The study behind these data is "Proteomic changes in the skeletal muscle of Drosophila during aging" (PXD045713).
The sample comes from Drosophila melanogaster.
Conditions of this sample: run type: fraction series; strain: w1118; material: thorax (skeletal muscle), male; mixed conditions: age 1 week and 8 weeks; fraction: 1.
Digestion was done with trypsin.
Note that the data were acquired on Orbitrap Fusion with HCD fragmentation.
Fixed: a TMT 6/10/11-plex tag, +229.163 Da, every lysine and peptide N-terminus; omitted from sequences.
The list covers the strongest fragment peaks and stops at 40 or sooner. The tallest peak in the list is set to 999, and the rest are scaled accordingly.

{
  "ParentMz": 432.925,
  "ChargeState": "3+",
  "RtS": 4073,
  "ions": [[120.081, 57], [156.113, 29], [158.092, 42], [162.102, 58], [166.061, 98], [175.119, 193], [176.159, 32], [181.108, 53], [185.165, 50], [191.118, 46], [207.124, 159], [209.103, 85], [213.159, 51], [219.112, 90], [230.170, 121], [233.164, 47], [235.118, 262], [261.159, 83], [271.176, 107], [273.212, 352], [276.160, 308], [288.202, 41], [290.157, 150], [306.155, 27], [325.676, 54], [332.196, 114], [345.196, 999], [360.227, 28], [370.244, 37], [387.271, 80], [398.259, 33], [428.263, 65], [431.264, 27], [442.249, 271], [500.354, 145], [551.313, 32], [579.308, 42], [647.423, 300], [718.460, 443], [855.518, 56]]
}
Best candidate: DPHAFLVLR, 99%
Intensity explained: 83%
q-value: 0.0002
Protein: leucine--tRNA ligase (LeuRS-m, Q9VZ82)
Observed mass: 1295.753 Da
Assignments: 120.081: imm. F, 158.092: y1-NH3+, 175.119: y1+, 181.108: HA-CO internal, 185.165: LV-CO internal, 191.118: AF-CO internal, 207.124: PH-CO internal, 209.103: HA internal, 213.159: LV internal, 219.112: AF internal, 230.170: tag ion, 233.164: FL-CO internal, 235.118: PH internal, 261.159: FL internal, 271.176: y2-NH3+, 288.202: y2+, 290.157: b3++, 306.155: PHA internal, 325.676: b4++, 332.196: AFL internal, 345.196: b1+, 360.227: FLV internal, 370.244: y3-NH3+, 387.271: y3+, 428.263: y7++, 431.264: AFLV internal, 442.249: b2+, 500.354: y4+, 551.313: a3+, 579.308: b3+, 647.423: y5+, 718.460: y6+, 855.518: y7+